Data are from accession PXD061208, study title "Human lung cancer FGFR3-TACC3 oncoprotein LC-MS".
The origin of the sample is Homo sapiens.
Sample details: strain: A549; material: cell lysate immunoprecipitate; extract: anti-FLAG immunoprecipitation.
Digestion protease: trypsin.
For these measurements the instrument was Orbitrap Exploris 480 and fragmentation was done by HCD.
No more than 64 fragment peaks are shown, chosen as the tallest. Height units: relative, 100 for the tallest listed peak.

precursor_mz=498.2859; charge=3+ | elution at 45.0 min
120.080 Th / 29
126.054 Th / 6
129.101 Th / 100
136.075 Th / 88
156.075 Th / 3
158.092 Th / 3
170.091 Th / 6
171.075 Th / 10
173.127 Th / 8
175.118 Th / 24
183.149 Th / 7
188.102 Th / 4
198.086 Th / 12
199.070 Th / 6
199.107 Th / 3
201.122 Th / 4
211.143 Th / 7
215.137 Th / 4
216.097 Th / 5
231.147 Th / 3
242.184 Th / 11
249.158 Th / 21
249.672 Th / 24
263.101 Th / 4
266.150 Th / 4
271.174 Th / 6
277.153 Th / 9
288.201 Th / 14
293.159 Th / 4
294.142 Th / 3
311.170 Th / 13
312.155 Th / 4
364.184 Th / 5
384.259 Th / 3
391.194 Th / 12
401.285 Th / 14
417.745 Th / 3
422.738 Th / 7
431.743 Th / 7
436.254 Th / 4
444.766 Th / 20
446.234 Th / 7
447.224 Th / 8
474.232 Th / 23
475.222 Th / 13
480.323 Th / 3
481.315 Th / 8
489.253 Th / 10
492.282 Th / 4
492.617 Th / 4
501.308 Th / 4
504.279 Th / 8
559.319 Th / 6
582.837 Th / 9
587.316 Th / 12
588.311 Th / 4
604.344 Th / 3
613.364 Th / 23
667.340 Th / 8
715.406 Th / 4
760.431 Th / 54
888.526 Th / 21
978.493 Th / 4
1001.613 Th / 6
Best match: QSLYLKFDPLLR - 99%
Chemical formula: C71H113N17O18
Share of listed intensity explained: 73%
Backbone bonds with an ion: 10 of 11
Protein match: Transforming acidic coiled-coil-containing protein 3 (TACC3, Q9Y6A5)
Protein's organism: Homo sapiens
Ions assigned: 175.118 -> y1, 288.201 -> y2, 401.285 -> y3, 249.672 -> y4²⁺, 613.364 -> y5, 760.431 -> y6, 888.526 -> y7, 444.766 -> y7²⁺, 1001.613 -> y8, 501.308 -> y8²⁺, 582.837 -> y9²⁺, 216.097 -> b2, 158.092 -> y1-NH3, 271.174 -> y2-NH3, 384.259 -> y3-NH3, 481.315 -> y4-NH3, 436.254 -> y7-NH3²⁺, 198.086 -> b2-H2O, 199.070 -> b2-NH3, 311.170 -> b3-H2O, 312.155 -> b3-NH3, 474.232 -> b4-H2O, 587.316 -> b5-H2O, 715.406 -> b6-H2O, 431.743 -> b7-H2O²⁺, 978.493 -> b8-NH3, 489.253 -> b8-H2O²⁺, 188.102 -> a2, 492.282 -> prec-H2O³⁺, 173.127 -> int(SL-CO), 183.149 -> int(PL-CO), 201.122 -> int(SL), 211.143 -> int(PL), 242.184 -> int(LK), 249.158 -> int(LY-CO), 263.101 -> int(FD), 277.153 -> int(LY), 364.184 -> int(SLY), 391.194 -> int(KFD), 504.279 -> int(LKFD), 120.080 -> imm(F), 136.075 -> imm(Y), 492.617 -> prec-H2O³⁺ isotope